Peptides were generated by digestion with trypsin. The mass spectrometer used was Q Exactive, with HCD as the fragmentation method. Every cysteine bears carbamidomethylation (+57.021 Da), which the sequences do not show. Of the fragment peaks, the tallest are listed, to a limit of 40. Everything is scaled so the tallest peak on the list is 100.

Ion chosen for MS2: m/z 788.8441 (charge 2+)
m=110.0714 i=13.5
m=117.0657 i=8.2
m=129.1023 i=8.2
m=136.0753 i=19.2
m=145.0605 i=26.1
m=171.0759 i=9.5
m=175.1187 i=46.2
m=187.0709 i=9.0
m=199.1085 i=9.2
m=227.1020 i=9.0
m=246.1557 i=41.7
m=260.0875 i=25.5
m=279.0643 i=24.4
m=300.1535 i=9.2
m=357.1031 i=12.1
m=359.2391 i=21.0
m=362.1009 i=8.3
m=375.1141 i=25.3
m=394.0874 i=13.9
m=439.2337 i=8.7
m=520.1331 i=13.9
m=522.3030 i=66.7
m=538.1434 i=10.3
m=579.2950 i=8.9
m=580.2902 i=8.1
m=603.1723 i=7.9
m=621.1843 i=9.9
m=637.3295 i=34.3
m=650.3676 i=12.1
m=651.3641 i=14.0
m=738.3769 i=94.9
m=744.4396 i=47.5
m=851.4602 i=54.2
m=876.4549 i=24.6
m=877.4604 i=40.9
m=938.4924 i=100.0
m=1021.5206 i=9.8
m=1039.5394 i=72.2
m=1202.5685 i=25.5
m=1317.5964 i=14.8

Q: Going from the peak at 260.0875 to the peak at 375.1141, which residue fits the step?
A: Measured gap 115.0266 versus residue mass 115.0269: a match to aspartate (D).

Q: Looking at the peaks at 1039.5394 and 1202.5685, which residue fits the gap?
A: A difference of 163.0291 is observed; it matches methionine (M) with dioxidation, residue mass 163.0303.

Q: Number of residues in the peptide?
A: 14 amino acid residues.

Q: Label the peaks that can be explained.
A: y1 +R 175.1187, y2 +A 246.1557, y3 +I 359.2391, y4 +Y 522.3030, y5 +D 637.3295, y6 +T 738.3769, y7 +L 851.4602, y8 +S 938.4924, y9 +T 1039.5394, y10 +M[Dioxidation] 1202.5685, y11 +D 1317.5964, b2 +SG 145.0605, b3 +D 260.0875, b4 +D 375.1141, b5 +M[Dioxidation] 538.1434, y9-H2O 1021.5206, b4-H2O 357.1031, b5-H2O 520.1331, b6-H2O 621.1843, a2 117.0657, int DM[Dioxidation] 279.0643, immonium Y 136.0753

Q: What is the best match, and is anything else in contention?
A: SGDDM[Dioxidation]TSLTDYIAR
P(correct): 90%

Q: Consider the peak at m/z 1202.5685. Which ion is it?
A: Peak at m/z 1202.5685, assigned y10: the last 10 residues (MTSLTDYIAR), charge 1+.